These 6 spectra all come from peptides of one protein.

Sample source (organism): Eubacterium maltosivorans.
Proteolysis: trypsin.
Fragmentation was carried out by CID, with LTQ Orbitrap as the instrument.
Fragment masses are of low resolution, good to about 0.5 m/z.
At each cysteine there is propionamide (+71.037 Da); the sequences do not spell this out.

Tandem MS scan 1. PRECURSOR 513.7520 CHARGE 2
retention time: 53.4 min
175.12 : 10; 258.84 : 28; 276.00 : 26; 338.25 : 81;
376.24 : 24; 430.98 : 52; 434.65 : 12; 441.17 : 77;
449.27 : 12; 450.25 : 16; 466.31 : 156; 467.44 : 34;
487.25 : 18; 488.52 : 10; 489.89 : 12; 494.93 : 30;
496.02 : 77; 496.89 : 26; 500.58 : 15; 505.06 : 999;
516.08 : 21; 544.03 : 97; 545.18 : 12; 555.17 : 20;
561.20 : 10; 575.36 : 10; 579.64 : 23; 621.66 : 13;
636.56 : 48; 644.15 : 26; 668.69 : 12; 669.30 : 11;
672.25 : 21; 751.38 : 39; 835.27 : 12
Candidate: QFDGLQYR
Posterior probability: 0.99
Fragment annotation:
175.12 : 10 unassigned; 258.84 : 28 unassigned; 276.00 : 26 b2; 338.25 : 81 y2;
376.24 : 24 y6++; 430.98 : 52 unassigned; 434.65 : 12 unassigned; 441.17 : 77 unassigned;
449.27 : 12 unassigned; 450.25 : 16 unassigned; 466.31 : 156 y3; 467.44 : 34 y3 iso1;
487.25 : 18 unassigned; 488.52 : 10 unassigned; 489.89 : 12 unassigned; 494.93 : 30 unassigned;
496.02 : 77 unassigned; 496.89 : 26 unassigned; 500.58 : 15 unassigned; 505.06 : 999 prec-H2O++;
516.08 : 21 unassigned; 544.03 : 97 unassigned; 545.18 : 12 unassigned; 555.17 : 20 unassigned;
561.20 : 10 unassigned; 575.36 : 10 unassigned; 579.64 : 23 unassigned; 621.66 : 13 unassigned;
636.56 : 48 y5; 644.15 : 26 unassigned; 668.69 : 12 unassigned; 669.30 : 11 unassigned;
672.25 : 21 b6-NH3; 751.38 : 39 y6; 835.27 : 12 unassigned

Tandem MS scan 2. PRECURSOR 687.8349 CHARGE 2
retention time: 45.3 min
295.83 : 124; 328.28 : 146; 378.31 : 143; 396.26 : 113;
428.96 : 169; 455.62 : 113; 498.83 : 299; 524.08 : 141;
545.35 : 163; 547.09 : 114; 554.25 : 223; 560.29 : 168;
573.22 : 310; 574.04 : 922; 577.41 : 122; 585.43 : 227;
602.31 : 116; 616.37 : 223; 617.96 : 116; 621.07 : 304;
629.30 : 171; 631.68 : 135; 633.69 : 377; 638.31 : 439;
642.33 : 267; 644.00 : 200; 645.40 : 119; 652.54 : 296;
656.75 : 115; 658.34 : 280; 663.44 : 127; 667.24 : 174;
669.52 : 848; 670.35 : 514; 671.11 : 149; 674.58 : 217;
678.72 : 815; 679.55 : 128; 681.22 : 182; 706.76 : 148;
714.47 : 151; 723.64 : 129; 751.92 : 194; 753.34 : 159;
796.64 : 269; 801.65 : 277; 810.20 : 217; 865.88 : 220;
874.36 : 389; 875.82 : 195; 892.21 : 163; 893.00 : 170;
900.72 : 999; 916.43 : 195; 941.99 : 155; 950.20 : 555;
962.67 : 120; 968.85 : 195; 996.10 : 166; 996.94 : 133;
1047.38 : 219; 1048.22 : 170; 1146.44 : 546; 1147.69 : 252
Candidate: VEVMDYEAYKK
Posterior probability: 0.99
Fragment annotation:
295.83 : 124 unassigned; 328.28 : 146 b3; 378.31 : 143 unassigned; 396.26 : 113 unassigned;
428.96 : 169 unassigned; 455.62 : 113 unassigned; 498.83 : 299 unassigned; 524.08 : 141 unassigned;
545.35 : 163 unassigned; 547.09 : 114 unassigned; 554.25 : 223 unassigned; 560.29 : 168 unassigned;
573.22 : 310 unassigned; 574.04 : 922 b5 or y9++; 577.41 : 122 unassigned; 585.43 : 227 unassigned;
602.31 : 116 unassigned; 616.37 : 223 unassigned; 617.96 : 116 unassigned; 621.07 : 304 unassigned;
629.30 : 171 unassigned; 631.68 : 135 unassigned; 633.69 : 377 unassigned; 638.31 : 439 y5;
642.33 : 267 unassigned; 644.00 : 200 unassigned; 645.40 : 119 unassigned; 652.54 : 296 unassigned;
656.75 : 115 unassigned; 658.34 : 280 unassigned; 663.44 : 127 unassigned; 667.24 : 174 unassigned;
669.52 : 848 unassigned; 670.35 : 514 unassigned; 671.11 : 149 unassigned; 674.58 : 217 unassigned;
678.72 : 815 prec-H2O++; 679.55 : 128 unassigned; 681.22 : 182 unassigned; 706.76 : 148 unassigned;
714.47 : 151 unassigned; 723.64 : 129 unassigned; 751.92 : 194 unassigned; 753.34 : 159 unassigned;
796.64 : 269 unassigned; 801.65 : 277 unassigned; 810.20 : 217 unassigned; 865.88 : 220 unassigned;
874.36 : 389 unassigned; 875.82 : 195 unassigned; 892.21 : 163 unassigned; 893.00 : 170 unassigned;
900.72 : 999 unassigned; 916.43 : 195 y7; 941.99 : 155 unassigned; 950.20 : 555 unassigned;
962.67 : 120 unassigned; 968.85 : 195 unassigned; 996.10 : 166 unassigned; 996.94 : 133 unassigned;
1047.38 : 219 y8; 1048.22 : 170 y8 iso1; 1146.44 : 546 y9; 1147.69 : 252 unassigned

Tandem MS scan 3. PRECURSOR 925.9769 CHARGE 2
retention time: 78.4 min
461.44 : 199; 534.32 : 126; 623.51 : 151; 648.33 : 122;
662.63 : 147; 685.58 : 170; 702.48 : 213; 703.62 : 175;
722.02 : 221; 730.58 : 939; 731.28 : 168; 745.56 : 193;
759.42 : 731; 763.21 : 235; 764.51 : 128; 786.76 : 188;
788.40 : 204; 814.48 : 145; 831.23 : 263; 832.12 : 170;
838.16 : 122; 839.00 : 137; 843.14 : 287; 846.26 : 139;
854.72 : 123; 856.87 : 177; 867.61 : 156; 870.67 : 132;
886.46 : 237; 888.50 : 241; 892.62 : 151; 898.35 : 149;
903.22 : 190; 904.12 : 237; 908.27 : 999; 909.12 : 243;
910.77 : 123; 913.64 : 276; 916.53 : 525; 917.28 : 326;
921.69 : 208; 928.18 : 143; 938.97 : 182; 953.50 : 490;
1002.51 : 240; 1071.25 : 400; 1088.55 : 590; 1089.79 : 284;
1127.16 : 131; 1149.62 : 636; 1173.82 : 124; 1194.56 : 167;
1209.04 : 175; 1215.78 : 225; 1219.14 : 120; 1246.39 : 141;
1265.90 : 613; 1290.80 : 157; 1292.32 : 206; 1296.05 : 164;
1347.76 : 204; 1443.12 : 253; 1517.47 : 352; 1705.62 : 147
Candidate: FWGLGSDGTVGANKNSIK
Posterior probability: 0.99
Fragment annotation:
461.44 : 199 unassigned; 534.32 : 126 unassigned; 623.51 : 151 unassigned; 648.33 : 122 b6;
662.63 : 147 unassigned; 685.58 : 170 unassigned; 702.48 : 213 unassigned; 703.62 : 175 unassigned;
722.02 : 221 unassigned; 730.58 : 939 y15++; 731.28 : 168 unassigned; 745.56 : 193 unassigned;
759.42 : 731 y16++; 763.21 : 235 b7; 764.51 : 128 unassigned; 786.76 : 188 unassigned;
788.40 : 204 unassigned; 814.48 : 145 unassigned; 831.23 : 263 y8; 832.12 : 170 y8 iso1;
838.16 : 122 unassigned; 839.00 : 137 unassigned; 843.14 : 287 unassigned; 846.26 : 139 unassigned;
854.72 : 123 unassigned; 856.87 : 177 unassigned; 867.61 : 156 unassigned; 870.67 : 132 unassigned;
886.46 : 237 unassigned; 888.50 : 241 unassigned; 892.62 : 151 unassigned; 898.35 : 149 unassigned;
903.22 : 190 b9-H2O; 904.12 : 237 unassigned; 908.27 : 999 unassigned; 909.12 : 243 unassigned;
910.77 : 123 unassigned; 913.64 : 276 unassigned; 916.53 : 525 prec-H2O++; 917.28 : 326 unassigned;
921.69 : 208 unassigned; 928.18 : 143 unassigned; 938.97 : 182 unassigned; 953.50 : 490 unassigned;
1002.51 : 240 unassigned; 1071.25 : 400 unassigned; 1088.55 : 590 y11; 1089.79 : 284 unassigned;
1127.16 : 131 unassigned; 1149.62 : 636 unassigned; 1173.82 : 124 unassigned; 1194.56 : 167 unassigned;
1209.04 : 175 unassigned; 1215.78 : 225 unassigned; 1219.14 : 120 unassigned; 1246.39 : 141 unassigned;
1265.90 : 613 unassigned; 1290.80 : 157 unassigned; 1292.32 : 206 unassigned; 1296.05 : 164 unassigned;
1347.76 : 204 y14; 1443.12 : 253 unassigned; 1517.47 : 352 y16; 1705.62 : 147 unassigned

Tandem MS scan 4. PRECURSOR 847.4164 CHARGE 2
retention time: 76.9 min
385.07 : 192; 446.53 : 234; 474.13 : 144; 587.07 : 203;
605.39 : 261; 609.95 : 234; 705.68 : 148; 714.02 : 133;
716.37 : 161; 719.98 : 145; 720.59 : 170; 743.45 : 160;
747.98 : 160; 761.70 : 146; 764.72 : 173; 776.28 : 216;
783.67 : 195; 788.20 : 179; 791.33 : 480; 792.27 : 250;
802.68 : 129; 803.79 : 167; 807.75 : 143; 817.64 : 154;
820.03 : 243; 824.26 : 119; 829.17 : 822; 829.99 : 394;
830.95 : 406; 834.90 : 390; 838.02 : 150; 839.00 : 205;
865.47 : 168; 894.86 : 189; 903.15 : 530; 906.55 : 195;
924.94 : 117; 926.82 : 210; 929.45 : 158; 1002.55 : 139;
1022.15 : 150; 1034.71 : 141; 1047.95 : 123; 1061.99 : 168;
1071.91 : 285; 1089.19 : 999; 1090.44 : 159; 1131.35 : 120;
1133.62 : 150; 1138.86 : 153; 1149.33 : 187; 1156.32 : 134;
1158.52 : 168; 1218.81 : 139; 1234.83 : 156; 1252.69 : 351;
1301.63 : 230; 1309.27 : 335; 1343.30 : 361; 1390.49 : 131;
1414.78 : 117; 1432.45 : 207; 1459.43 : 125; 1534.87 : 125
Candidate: AALEGYSVDDQVLADK
Posterior probability: 0.99
Fragment annotation:
385.07 : 192 b4; 446.53 : 234 unassigned; 474.13 : 144 unassigned; 587.07 : 203 b6-H2O;
605.39 : 261 b6; 609.95 : 234 unassigned; 705.68 : 148 unassigned; 714.02 : 133 unassigned;
716.37 : 161 unassigned; 719.98 : 145 y13++; 720.59 : 170 unassigned; 743.45 : 160 unassigned;
747.98 : 160 unassigned; 761.70 : 146 unassigned; 764.72 : 173 unassigned; 776.28 : 216 y14++;
783.67 : 195 unassigned; 788.20 : 179 y7; 791.33 : 480 b8; 792.27 : 250 b8 iso1;
802.68 : 129 unassigned; 803.79 : 167 unassigned; 807.75 : 143 unassigned; 817.64 : 154 unassigned;
820.03 : 243 unassigned; 824.26 : 119 unassigned; 829.17 : 822 unassigned; 829.99 : 394 unassigned;
830.95 : 406 unassigned; 834.90 : 390 unassigned; 838.02 : 150 unassigned; 839.00 : 205 unassigned;
865.47 : 168 unassigned; 894.86 : 189 unassigned; 903.15 : 530 y8; 906.55 : 195 unassigned;
924.94 : 117 unassigned; 926.82 : 210 unassigned; 929.45 : 158 unassigned; 1002.55 : 139 y9;
1022.15 : 150 unassigned; 1034.71 : 141 unassigned; 1047.95 : 123 unassigned; 1061.99 : 168 unassigned;
1071.91 : 285 unassigned; 1089.19 : 999 y10; 1090.44 : 159 unassigned; 1131.35 : 120 b11-H2O;
1133.62 : 150 unassigned; 1138.86 : 153 unassigned; 1149.33 : 187 b11; 1156.32 : 134 unassigned;
1158.52 : 168 unassigned; 1218.81 : 139 unassigned; 1234.83 : 156 unassigned; 1252.69 : 351 y11;
1301.63 : 230 unassigned; 1309.27 : 335 y12; 1343.30 : 361 unassigned; 1390.49 : 131 unassigned;
1414.78 : 117 unassigned; 1432.45 : 207 b14; 1459.43 : 125 unassigned; 1534.87 : 125 unassigned

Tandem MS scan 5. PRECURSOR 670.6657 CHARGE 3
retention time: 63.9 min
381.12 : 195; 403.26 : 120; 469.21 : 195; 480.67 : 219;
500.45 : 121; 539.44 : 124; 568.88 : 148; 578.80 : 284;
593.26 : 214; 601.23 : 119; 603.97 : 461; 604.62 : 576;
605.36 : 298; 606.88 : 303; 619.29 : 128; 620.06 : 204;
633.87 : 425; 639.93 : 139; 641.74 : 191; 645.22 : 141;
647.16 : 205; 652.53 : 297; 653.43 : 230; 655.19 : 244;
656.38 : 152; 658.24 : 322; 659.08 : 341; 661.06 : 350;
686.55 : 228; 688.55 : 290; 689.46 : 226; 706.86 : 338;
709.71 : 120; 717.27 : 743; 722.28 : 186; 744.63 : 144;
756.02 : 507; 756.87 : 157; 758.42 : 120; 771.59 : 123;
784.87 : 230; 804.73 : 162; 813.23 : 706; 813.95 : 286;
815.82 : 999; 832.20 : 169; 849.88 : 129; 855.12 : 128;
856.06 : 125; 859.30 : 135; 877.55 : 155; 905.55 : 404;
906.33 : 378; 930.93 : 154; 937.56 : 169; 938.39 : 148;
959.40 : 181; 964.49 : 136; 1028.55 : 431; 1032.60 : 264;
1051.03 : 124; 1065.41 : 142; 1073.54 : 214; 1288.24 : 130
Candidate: AEGKNPFTLDSKEPDFSK
Posterior probability: 0.99
Fragment annotation:
381.12 : 195 y3; 403.26 : 120 unassigned; 469.21 : 195 y8++; 480.67 : 219 unassigned;
500.45 : 121 unassigned; 539.44 : 124 unassigned; 568.88 : 148 unassigned; 578.80 : 284 unassigned;
593.26 : 214 y5; 601.23 : 119 unassigned; 603.97 : 461 y16+++; 604.62 : 576 unassigned;
605.36 : 298 unassigned; 606.88 : 303 unassigned; 619.29 : 128 unassigned; 620.06 : 204 unassigned;
633.87 : 425 y11++; 639.93 : 139 unassigned; 641.74 : 191 unassigned; 645.22 : 141 b12++;
647.16 : 205 y17+++; 652.53 : 297 unassigned; 653.43 : 230 unassigned; 655.19 : 244 unassigned;
656.38 : 152 unassigned; 658.24 : 322 unassigned; 659.08 : 341 unassigned; 661.06 : 350 unassigned;
686.55 : 228 unassigned; 688.55 : 290 unassigned; 689.46 : 226 unassigned; 706.86 : 338 unassigned;
709.71 : 120 b13++; 717.27 : 743 unassigned; 722.28 : 186 y6; 744.63 : 144 unassigned;
756.02 : 507 y13++; 756.87 : 157 unassigned; 758.42 : 120 unassigned; 771.59 : 123 unassigned;
784.87 : 230 unassigned; 804.73 : 162 unassigned; 813.23 : 706 y14++; 813.95 : 286 unassigned;
815.82 : 999 b15++; 832.20 : 169 unassigned; 849.88 : 129 unassigned; 855.12 : 128 unassigned;
856.06 : 125 unassigned; 859.30 : 135 unassigned; 877.55 : 155 unassigned; 905.55 : 404 y16++;
906.33 : 378 unassigned; 930.93 : 154 unassigned; 937.56 : 169 y8; 938.39 : 148 unassigned;
959.40 : 181 unassigned; 964.49 : 136 unassigned; 1028.55 : 431 unassigned; 1032.60 : 264 unassigned;
1051.03 : 124 unassigned; 1065.41 : 142 unassigned; 1073.54 : 214 b10; 1288.24 : 130 unassigned

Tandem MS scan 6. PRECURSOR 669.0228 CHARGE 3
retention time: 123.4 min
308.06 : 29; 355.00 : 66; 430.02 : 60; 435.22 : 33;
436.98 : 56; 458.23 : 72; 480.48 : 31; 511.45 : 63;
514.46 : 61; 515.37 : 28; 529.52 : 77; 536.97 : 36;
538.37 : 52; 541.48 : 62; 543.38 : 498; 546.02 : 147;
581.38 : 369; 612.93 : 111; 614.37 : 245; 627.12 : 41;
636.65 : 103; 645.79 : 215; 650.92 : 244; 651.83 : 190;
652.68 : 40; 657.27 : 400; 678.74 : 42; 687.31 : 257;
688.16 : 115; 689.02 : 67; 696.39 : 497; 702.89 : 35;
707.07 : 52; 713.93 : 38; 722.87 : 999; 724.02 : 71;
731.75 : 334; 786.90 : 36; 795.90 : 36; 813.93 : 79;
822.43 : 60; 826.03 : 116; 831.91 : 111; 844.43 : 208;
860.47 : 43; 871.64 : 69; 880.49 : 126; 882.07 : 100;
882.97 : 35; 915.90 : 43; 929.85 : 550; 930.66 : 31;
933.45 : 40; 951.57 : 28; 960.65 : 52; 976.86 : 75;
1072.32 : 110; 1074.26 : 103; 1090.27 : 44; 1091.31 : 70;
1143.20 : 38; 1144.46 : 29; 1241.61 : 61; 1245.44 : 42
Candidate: ETIANYLTAIAETAPEAVK
Posterior probability: 0.99
Fragment annotation:
308.06 : 29 unassigned; 355.00 : 66 unassigned; 430.02 : 60 unassigned; 435.22 : 33 unassigned;
436.98 : 56 unassigned; 458.23 : 72 y9++; 480.48 : 31 unassigned; 511.45 : 63 unassigned;
514.46 : 61 unassigned; 515.37 : 28 unassigned; 529.52 : 77 unassigned; 536.97 : 36 unassigned;
538.37 : 52 unassigned; 541.48 : 62 unassigned; 543.38 : 498 y5; 546.02 : 147 b10++;
581.38 : 369 b11++; 612.93 : 111 unassigned; 614.37 : 245 y6; 627.12 : 41 unassigned;
636.65 : 103 unassigned; 645.79 : 215 b12++; 650.92 : 244 unassigned; 651.83 : 190 unassigned;
652.68 : 40 unassigned; 657.27 : 400 y13++; 678.74 : 42 unassigned; 687.31 : 257 b13-H2O++;
688.16 : 115 unassigned; 689.02 : 67 unassigned; 696.39 : 497 b13++; 702.89 : 35 unassigned;
707.07 : 52 unassigned; 713.93 : 38 unassigned; 722.87 : 999 b14-H2O++; 724.02 : 71 unassigned;
731.75 : 334 b14++; 786.90 : 36 unassigned; 795.90 : 36 y15++; 813.93 : 79 unassigned;
822.43 : 60 unassigned; 826.03 : 116 unassigned; 831.91 : 111 y16++; 844.43 : 208 y8;
860.47 : 43 unassigned; 871.64 : 69 unassigned; 880.49 : 126 b17++; 882.07 : 100 unassigned;
882.97 : 35 unassigned; 915.90 : 43 unassigned; 929.85 : 550 b18++; 930.66 : 31 unassigned;
933.45 : 40 unassigned; 951.57 : 28 unassigned; 960.65 : 52 unassigned; 976.86 : 75 unassigned;
1072.32 : 110 unassigned; 1074.26 : 103 unassigned; 1090.27 : 44 unassigned; 1091.31 : 70 unassigned;
1143.20 : 38 unassigned; 1144.46 : 29 unassigned; 1241.61 : 61 unassigned; 1245.44 : 42 unassigned

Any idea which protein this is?
Pyruvate:ferredoxin oxidoreductase (nifJ, A0A4P9C5U9).

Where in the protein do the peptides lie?
VEVMDYEAYKK (183-193), FWGLGSDGTVGANKNSIK (421-438), QFDGLQYR (732-739), ETIANYLTAIAETAPEAVK (889-907), AALEGYSVDDQVLADK (932-947), AEGKNPFTLDSKEPDFSK (1113-1130).

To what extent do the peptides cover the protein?
Out of 1178 residues, 90; that is 8%.